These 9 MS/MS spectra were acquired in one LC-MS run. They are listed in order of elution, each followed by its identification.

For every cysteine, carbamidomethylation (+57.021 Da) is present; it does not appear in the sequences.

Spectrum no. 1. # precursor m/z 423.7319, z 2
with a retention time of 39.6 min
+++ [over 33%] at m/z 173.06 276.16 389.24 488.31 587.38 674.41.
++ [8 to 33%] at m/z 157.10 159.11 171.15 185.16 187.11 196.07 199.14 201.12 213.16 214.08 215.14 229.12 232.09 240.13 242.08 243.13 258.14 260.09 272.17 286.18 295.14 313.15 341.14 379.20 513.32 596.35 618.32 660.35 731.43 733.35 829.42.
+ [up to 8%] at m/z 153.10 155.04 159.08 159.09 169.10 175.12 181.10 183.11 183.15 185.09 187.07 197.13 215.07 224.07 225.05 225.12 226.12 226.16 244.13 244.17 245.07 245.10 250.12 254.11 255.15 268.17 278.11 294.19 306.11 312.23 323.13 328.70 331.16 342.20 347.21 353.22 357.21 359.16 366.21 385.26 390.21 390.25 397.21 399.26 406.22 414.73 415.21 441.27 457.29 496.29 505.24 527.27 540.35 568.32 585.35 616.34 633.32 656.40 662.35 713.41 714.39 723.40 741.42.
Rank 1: DGSVVLEK
Reliability: very strong, 99%
Bonds covered: 6 of 7
Fragment ions: {"488.31": "y4", "389.24": "y3", "587.38": "y5", "276.16": "y2", "173.06": "b2", "674.41": "y6", "258.14": "y2-H2O", "260.09": "b3", "242.08": "b3-H2O", "171.15": "VV-CO internal", "159.11": "SV-CO internal", "341.14": "b4-H2O", "187.11": "SV internal", "215.14": "LE-CO internal", "199.14": "VV internal", "213.16": "VL internal", "232.09": "a3", "731.43": "y7", "286.18": "SVV internal", "243.13": "LE internal", "185.16": "VL-CO internal", "357.21": "y7-H2O²⁺", "226.12": "GSV-H2O internal", "342.20": "VLE internal", "312.23": "VVL internal", "415.21": "p-NH3²⁺", "328.70": "y6-H2O²⁺", "414.73": "p-H2O²⁺", "225.12": "LE-H2O internal", "169.10": "SV-H2O internal", "244.13": "GSV internal", "441.27": "VVLE internal", "359.16": "b4", "399.26": "SVVL internal", "294.19": "y5²⁺", "268.17": "SVV-H2O internal", "155.04": "b2-H2O", "656.40": "y6-H2O", "713.41": "y7-H2O", "331.16": "a4"}

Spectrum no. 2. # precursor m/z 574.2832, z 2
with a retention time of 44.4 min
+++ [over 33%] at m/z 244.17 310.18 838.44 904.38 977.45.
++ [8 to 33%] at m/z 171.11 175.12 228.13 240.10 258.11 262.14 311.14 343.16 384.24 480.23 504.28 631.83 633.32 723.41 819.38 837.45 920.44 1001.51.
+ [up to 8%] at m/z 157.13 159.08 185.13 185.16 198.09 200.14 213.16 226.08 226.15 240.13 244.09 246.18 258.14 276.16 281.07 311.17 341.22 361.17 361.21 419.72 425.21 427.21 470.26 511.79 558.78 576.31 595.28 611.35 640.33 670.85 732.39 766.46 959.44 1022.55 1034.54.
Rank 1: AVGTGEETLDR
Reliability: very strong, 99%
Bonds covered: 6 of 10
Fragment ions: {"977.45": "y9", "819.38": "y7", "171.11": "b2", "633.32": "y5", "175.12": "y1", "480.23": "y9-H2O²⁺", "504.28": "y4", "920.44": "y8", "228.13": "b3", "959.44": "y9-H2O", "311.17": "b4-H2O", "240.13": "VGT-H2O internal", "200.14": "a3", "258.14": "VGT internal"}

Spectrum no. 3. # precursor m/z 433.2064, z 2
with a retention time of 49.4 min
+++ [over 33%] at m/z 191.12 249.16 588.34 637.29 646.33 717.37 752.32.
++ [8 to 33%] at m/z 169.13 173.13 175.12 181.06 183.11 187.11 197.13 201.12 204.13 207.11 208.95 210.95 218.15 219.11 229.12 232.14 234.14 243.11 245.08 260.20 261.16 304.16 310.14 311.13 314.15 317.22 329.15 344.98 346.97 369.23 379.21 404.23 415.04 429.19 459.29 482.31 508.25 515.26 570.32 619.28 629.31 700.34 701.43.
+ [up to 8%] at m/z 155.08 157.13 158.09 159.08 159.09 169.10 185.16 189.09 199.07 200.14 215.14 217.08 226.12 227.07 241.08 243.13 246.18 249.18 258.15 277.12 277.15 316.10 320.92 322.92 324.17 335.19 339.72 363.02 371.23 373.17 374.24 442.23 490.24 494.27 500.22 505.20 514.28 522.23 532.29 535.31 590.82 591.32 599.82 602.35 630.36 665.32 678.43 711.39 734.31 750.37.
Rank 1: IDEEFGR
Reliability: very strong, 99%
Bonds covered: 6 of 6
Fragment ions: {"752.32": "y6", "637.29": "y5", "201.12": "a2", "175.12": "y1", "229.12": "b2", "379.21": "y3", "508.25": "y4", "619.28": "y5-H2O", "310.14": "y5-H2O²⁺", "232.14": "y2", "734.31": "y6-H2O", "158.09": "y1-NH3", "490.24": "y4-H2O"}

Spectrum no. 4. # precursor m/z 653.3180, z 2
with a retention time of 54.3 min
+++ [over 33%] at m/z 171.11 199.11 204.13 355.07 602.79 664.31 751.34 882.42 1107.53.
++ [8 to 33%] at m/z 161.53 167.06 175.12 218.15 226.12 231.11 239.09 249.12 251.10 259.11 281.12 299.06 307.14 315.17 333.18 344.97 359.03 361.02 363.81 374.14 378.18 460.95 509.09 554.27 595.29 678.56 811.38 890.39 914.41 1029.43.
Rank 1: TPPQASEVYDAK
Reliability: very strong, 99%
Bonds covered: 6 of 11
Fragment ions: {"1107.53": "y10", "171.11": "a2", "602.79": "y11²⁺", "882.42": "y8", "199.11": "b2", "218.15": "y2", "554.27": "y10²⁺", "333.18": "y3", "315.17": "y3-H2O", "811.38": "y7", "226.12": "PQ internal"}

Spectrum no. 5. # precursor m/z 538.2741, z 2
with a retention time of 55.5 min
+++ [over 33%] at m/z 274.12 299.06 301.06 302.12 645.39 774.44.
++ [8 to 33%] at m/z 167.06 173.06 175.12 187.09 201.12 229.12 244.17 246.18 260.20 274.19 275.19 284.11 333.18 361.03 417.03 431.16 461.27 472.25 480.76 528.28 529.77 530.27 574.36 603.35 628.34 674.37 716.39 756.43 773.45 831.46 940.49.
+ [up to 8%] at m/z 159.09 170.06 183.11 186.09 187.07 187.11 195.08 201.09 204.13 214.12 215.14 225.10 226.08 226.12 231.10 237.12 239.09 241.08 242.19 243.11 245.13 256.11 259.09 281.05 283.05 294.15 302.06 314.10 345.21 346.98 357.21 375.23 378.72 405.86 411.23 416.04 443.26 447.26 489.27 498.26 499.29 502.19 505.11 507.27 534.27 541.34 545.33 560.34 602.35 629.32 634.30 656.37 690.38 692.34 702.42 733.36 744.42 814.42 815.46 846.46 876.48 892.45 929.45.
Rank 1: DWEALKGEK
Reliability: very strong, 99%
Bonds covered: 7 of 8
Fragment ions: {"774.44": "y7", "274.12": "a2", "645.39": "y6", "302.12": "b2", "333.18": "y3", "284.11": "b2-H2O", "756.43": "y7-H2O", "431.16": "b3", "461.27": "y4", "574.36": "y5", "480.76": "y8²⁺", "472.25": "y8-NH3²⁺", "159.09": "imm(W)", "502.19": "b4", "378.72": "y7-H2O²⁺", "242.19": "LK internal", "201.09": "EA internal", "187.07": "GE internal", "929.45": "b8", "443.26": "y4-H2O"}

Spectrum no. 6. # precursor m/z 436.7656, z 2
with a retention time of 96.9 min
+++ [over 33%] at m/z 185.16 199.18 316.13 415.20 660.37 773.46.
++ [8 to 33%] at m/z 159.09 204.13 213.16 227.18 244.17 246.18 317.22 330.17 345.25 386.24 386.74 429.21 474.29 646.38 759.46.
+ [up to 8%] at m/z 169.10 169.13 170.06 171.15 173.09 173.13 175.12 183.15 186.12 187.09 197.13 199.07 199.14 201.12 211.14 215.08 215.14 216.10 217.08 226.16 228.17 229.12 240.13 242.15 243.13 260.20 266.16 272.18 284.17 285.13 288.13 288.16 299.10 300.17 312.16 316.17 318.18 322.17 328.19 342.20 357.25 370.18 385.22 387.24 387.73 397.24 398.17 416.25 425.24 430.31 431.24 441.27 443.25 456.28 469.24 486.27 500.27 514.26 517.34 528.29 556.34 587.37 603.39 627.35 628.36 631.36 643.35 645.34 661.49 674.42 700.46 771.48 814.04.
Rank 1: VLWEVVK
Reliability: very strong, 98%
Bonds covered: 5 of 6
Fragment ions: {"660.37": "y5", "185.16": "a2", "316.13": "WE internal", "773.46": "y6", "415.20": "WEV internal", "345.25": "y3", "246.18": "y2", "159.09": "imm(W)", "213.16": "b2", "474.29": "y4", "429.21": "LWE internal", "300.17": "LW internal", "322.17": "y5-NH3²⁺", "528.29": "b4", "514.26": "WEVV internal", "201.12": "EV-CO internal", "456.28": "y4-H2O", "288.13": "WE-CO internal", "229.12": "EV internal", "272.18": "LW-CO internal", "328.19": "EVV internal", "627.35": "b5", "643.35": "y5-NH3", "171.15": "VV-CO internal", "228.17": "y2-H2O", "199.14": "VV internal"}

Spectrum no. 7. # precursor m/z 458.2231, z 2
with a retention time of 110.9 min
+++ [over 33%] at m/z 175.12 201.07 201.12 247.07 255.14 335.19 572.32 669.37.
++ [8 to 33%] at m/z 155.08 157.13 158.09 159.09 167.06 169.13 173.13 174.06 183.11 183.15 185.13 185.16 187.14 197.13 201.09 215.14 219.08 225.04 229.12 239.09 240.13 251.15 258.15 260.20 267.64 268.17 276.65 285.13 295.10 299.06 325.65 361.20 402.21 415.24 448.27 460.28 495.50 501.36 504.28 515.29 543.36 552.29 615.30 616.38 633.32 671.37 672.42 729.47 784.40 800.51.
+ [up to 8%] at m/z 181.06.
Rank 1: MDPGIFHV
Reliability: very strong, 99%
Bonds covered: 6 of 7
Fragment ions: {"335.19": "y6²⁺", "669.37": "y6", "255.14": "y2", "572.32": "y5", "247.07": "b2", "219.08": "a2", "402.21": "y3", "552.29": "PGIFH internal", "784.40": "y7", "515.29": "y4", "268.17": "PGI internal"}

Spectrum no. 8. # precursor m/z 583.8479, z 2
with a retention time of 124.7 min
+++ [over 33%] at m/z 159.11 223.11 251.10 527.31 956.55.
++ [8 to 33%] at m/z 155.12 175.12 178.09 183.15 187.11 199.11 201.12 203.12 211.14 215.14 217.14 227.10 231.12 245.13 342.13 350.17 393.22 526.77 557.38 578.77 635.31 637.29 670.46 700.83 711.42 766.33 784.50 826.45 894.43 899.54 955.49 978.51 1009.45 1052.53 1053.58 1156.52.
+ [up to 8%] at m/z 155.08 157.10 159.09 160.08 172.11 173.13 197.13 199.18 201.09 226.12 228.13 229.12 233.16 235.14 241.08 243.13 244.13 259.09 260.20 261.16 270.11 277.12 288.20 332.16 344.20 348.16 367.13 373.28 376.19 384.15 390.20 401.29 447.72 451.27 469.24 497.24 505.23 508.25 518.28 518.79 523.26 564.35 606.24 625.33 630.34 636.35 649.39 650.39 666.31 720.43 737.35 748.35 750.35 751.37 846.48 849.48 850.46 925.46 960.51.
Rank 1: LPGDNIGVLLR
Reliability: very strong, 99%
Bonds covered: 9 of 10
Fragment ions: {"527.31": "y10²⁺", "956.55": "y9", "557.38": "y5", "175.12": "y1", "183.15": "a2", "784.50": "y7", "899.54": "y8", "211.14": "b2", "670.46": "y6", "401.29": "y3", "497.24": "b5", "518.79": "y10-NH3²⁺", "469.24": "a5", "288.20": "y2"}

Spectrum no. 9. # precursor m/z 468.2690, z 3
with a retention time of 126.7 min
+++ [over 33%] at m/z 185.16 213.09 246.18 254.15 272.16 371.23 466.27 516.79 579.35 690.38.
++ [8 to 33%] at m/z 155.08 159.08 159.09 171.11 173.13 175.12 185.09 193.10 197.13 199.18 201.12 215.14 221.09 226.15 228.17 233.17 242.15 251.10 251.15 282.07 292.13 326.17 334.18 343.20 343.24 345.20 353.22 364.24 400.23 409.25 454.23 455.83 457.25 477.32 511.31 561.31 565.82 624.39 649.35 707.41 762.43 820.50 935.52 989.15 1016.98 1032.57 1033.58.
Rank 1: GTIVPDIQIGYVK
Reliability: very strong, 99%
Bonds covered: 10 of 12
Fragment ions: {"466.27": "y4", "254.15": "b3-H2O", "579.35": "y5", "272.16": "b3", "213.09": "PD internal", "246.18": "y2", "516.79": "y9²⁺", "371.23": "b4", "690.38": "y6-NH3", "326.17": "PDI internal", "454.23": "PDIQ internal", "334.18": "IGY internal", "935.52": "y8", "1033.58": "y9 M+1", "820.50": "y7", "1032.57": "y9", "193.10": "GY-CO internal", "197.13": "VP internal", "707.41": "y6", "171.11": "IG internal", "159.08": "b2", "343.24": "a4", "185.09": "PD-CO internal", "242.15": "IQ internal", "215.14": "TI internal", "409.25": "y3", "353.22": "b4-H2O", "228.17": "y2-H2O", "221.09": "GY internal"}

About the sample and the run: The analysed material came from Aquifex aeolicus. Shotgun proteomic profiling of the chemolithoautotrophic hyperthermophile Aquifex aeolicus grown on hydrogen, thiosulfate and CO2, to check which carbon fixation enzymes (reverse TCA cycle, putative Wood-Ljungdahl-like pathway) are produced. These two runs are duplicate total-protein extracts prepared with the S-Trap method; there is no experimental contrast. Sample details: strain: VF5; material: cells; medium: SME mineral medium with thiosulfate under H2/CO2; time: late exponential phase; extract: total protein extract (5% SDS), S-Trap digestion. Cleavage enzyme: trypsin. Instrument used: Q Exactive. Fragmentation used: HCD.